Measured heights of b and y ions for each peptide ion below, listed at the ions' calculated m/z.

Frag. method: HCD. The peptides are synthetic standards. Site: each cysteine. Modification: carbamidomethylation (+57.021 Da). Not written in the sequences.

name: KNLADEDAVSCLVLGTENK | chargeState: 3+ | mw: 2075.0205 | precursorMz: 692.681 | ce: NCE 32
mass/charge, Relative intensity, label
147.113, 130, y1
261.156, 350, y2
356.229, 100, b3
390.198, 100, y3
427.266, 100, b4
429.204, 90, b8²⁺
478.738, 180, b9²⁺
491.246, 140, y4
542.293, 90, b5
548.267, 819, y5
661.352, 739, y6
671.336, 80, b6
760.420, 509, y7
786.363, 260, b7
857.400, 999, b8
873.504, 300, y8
956.468, 310, b9
1033.535, 140, y9
1043.500, 70, b10
1120.567, 320, y10
1203.531, 90, b11
1219.635, 70, y11
1316.615, 120, b12

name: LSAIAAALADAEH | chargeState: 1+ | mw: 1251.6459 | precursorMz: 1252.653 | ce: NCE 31
mass/charge, Relative intensity, label
156.077, 639, y1
272.160, 160, b3
285.119, 260, y2
356.156, 410, y3
385.245, 120, b4
456.282, 240, b5
471.183, 519, y4
527.319, 470, b6
542.221, 949, y5
598.356, 999, b7
655.305, 679, y6
711.440, 300, b8
726.342, 539, y7
782.477, 130, b9
797.379, 370, y8
868.416, 380, y9
897.504, 260, b10
968.541, 100, b11
981.500, 110, y10
1052.537, 100, y11
1097.584, 70, b12

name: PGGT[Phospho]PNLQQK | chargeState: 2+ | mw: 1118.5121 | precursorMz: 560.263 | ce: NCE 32
mass/charge, Relative intensity, label
147.113, 270, y1
155.081, 160, b2
212.103, 170, b3
275.171, 100, y2
393.117, 210, b4
403.230, 60, y3
516.314, 70, y4
604.213, 90, b6
727.410, 999, y6
845.355, 70, b8
1022.467, 160, y9

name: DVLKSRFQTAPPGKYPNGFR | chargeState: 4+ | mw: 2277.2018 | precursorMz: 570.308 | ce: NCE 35
mass/charge, Relative intensity, label
175.119, 200, y1
215.103, 300, b2
295.656, 500, y5²⁺
322.187, 20, y2
328.187, 30, b3
350.211, 20, b6²⁺
377.188, 130, y6²⁺
378.201, 50, y10³⁺
379.209, 90, y3
441.235, 20, y7²⁺
487.775, 20, b8²⁺
493.252, 190, y4
509.288, 10, b14³⁺
518.272, 140, y9²⁺
538.298, 50, b9²⁺
563.642, 70, b15³⁺
566.799, 420, y10²⁺
573.817, 130, b10²⁺
590.305, 999, y5
602.317, 20, y11²⁺
608.316, 90, y16³⁺
622.343, 70, b11²⁺
651.015, 70, y17³⁺
670.870, 20, b12²⁺
688.709, 60, y18³⁺
699.380, 70, b13²⁺
753.368, 150, y6
763.428, 30, b14²⁺
844.960, 20, b15²⁺
881.463, 10, y7
938.484, 30, y8
1035.537, 70, y9
1132.590, 20, y10
1146.627, 80, b10

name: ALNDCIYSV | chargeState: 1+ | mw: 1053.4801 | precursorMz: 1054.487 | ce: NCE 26
mass/charge, Relative intensity, label
185.128, 50, b2
299.171, 90, b3
368.182, 70, y3
414.198, 440, b4
481.266, 50, y4
574.229, 999, b5
641.296, 130, y5
687.313, 849, b6
756.323, 40, y6
850.376, 430, b7
870.366, 60, y7
937.408, 250, b8

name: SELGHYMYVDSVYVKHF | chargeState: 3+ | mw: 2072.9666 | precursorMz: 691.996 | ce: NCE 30
mass/charge, Relative intensity, label
166.086, 400, y1
217.082, 509, b2
303.145, 999, y2
330.166, 50, b3
347.190, 280, y5²⁺
396.724, 140, y6²⁺
409.679, 40, b7²⁺
431.240, 420, y3
440.240, 170, y7²⁺
491.210, 120, b8²⁺
497.753, 180, y8²⁺
524.246, 180, b5
530.309, 360, y4
540.745, 60, b9²⁺
547.287, 80, y9²⁺
598.258, 140, b10²⁺
628.819, 50, y10²⁺
641.774, 90, b11²⁺
687.310, 320, b6
693.372, 929, y5
775.871, 60, y12²⁺
792.440, 170, y6
818.350, 639, b7
844.401, 80, y13²⁺
872.911, 130, y14²⁺
879.472, 250, y7
929.453, 120, y15²⁺
981.413, 769, b8
994.499, 500, y8
1080.482, 170, b9
1093.568, 100, y9
1195.509, 200, b10
1256.631, 40, y10
1282.541, 170, b11
1381.609, 40, b12
1550.735, 20, y12

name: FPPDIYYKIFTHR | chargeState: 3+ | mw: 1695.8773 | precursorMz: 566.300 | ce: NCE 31
mass/charge, Relative intensity, label
175.119, 100, y1
207.116, 10, y3²⁺
245.128, 130, b2
312.178, 30, y2
337.193, 40, y5²⁺
401.240, 20, y6²⁺
413.226, 70, y3
482.772, 30, y7²⁺
560.294, 250, y4
564.303, 40, y8²⁺
569.303, 10, b9²⁺
620.846, 130, y9²⁺
673.378, 190, y5
678.359, 60, y10²⁺
726.885, 999, y11²⁺
733.356, 10, b6
775.412, 170, y12²⁺
801.473, 110, y6
964.536, 100, y7
1127.600, 70, y8
1240.684, 10, y9

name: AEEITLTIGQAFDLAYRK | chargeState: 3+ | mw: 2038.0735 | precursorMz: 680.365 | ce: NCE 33
mass/charge, Relative intensity, label
147.113, 160, y1
201.087, 999, b2
303.214, 30, y2
330.130, 579, b3
443.214, 40, b4
466.277, 110, y3
537.314, 140, y4
544.261, 40, b5
556.298, 80, y9²⁺
584.809, 280, y10²⁺
641.351, 240, y11²⁺
650.398, 260, y5
691.875, 480, y12²⁺
748.417, 270, y13²⁺
765.425, 240, y6
798.941, 340, y14²⁺
855.483, 130, y15²⁺
912.494, 270, y7
920.004, 140, y16²⁺
983.531, 410, y8
984.525, 200, y17²⁺
1111.589, 140, y9
1168.611, 719, y10
1281.695, 230, y11
1382.743, 180, y12

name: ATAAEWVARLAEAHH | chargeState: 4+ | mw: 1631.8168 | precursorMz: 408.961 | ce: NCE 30
mass/charge, Relative intensity, label
156.077, 80, y1
173.092, 579, b2
244.129, 110, b3
315.166, 100, b4
335.186, 40, y9³⁺
364.173, 70, y3
397.212, 30, y10³⁺
417.222, 180, y7²⁺
444.209, 40, b5
452.741, 999, y8²⁺
502.275, 769, y9²⁺
595.315, 529, y10²⁺
630.288, 30, b6
659.836, 380, y11²⁺
677.337, 80, y6
695.355, 340, y12²⁺
730.873, 50, y13²⁺
904.475, 30, y8
956.495, 40, b9

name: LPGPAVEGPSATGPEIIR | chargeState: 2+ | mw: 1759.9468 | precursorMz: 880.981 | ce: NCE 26
mass/charge, Relative intensity, label
535.324, 285, b6
664.366, 285, b7
747.402, 285, y15²⁺
775.912, 428, y16²⁺
824.439, 999, y17²⁺
1040.573, 285, y10
1097.595, 428, y11
1226.638, 428, y12

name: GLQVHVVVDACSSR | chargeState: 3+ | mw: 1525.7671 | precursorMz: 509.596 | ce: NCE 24
mass/charge, Relative intensity, label
171.113, 200, b2
175.119, 80, y1
255.110, 60, y4²⁺
290.629, 100, y5²⁺
299.171, 80, b3
349.183, 460, y3
367.221, 90, b7²⁺
397.677, 80, y7²⁺
535.299, 70, b5
565.275, 350, y10²⁺
580.251, 480, y5
614.809, 260, y11²⁺
634.367, 360, b6
678.838, 789, y12²⁺
695.278, 999, y6
733.436, 539, b7
794.346, 410, y7
832.504, 260, b8
893.415, 80, y8
947.531, 80, b9

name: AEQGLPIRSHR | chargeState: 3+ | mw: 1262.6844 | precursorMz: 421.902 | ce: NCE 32
mass/charge, Relative intensity, label
175.119, 250, y1
201.087, 170, b2
278.159, 10, y4²⁺
312.178, 20, y2
334.701, 30, y5²⁺
383.228, 450, y6²⁺
399.210, 40, y3
439.770, 50, y7²⁺
468.280, 699, y8²⁺
532.310, 999, y9²⁺
596.831, 130, y10²⁺
765.448, 30, y6

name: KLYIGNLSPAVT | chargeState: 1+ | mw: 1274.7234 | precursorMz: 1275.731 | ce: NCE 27
mass/charge, Relative intensity, label
387.224, 140, y4
405.250, 20, b3
474.256, 50, y5
518.334, 70, b4
575.355, 40, b5
689.398, 100, b6
758.404, 60, y8
802.482, 410, b7
871.488, 160, y9
889.514, 999, b8
986.567, 30, b9
1034.552, 40, y10
1057.604, 170, b10
1147.636, 20, y11
1156.672, 759, b11

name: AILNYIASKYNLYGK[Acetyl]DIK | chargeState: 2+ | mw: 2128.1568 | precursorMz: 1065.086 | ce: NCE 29
mass/charge, Relative intensity, label
147.113, 300, y1
185.128, 809, b2
260.197, 849, y2
298.213, 310, b3
375.224, 400, y3
412.255, 609, b4
545.329, 90, y4
575.319, 999, b5
602.351, 779, y5
688.403, 110, b6
759.440, 90, b7
765.414, 460, y6
878.498, 370, y7
992.541, 300, y8
1155.604, 679, y9
1283.699, 110, y10
1370.731, 559, y11
1441.769, 490, y12
1554.853, 210, y13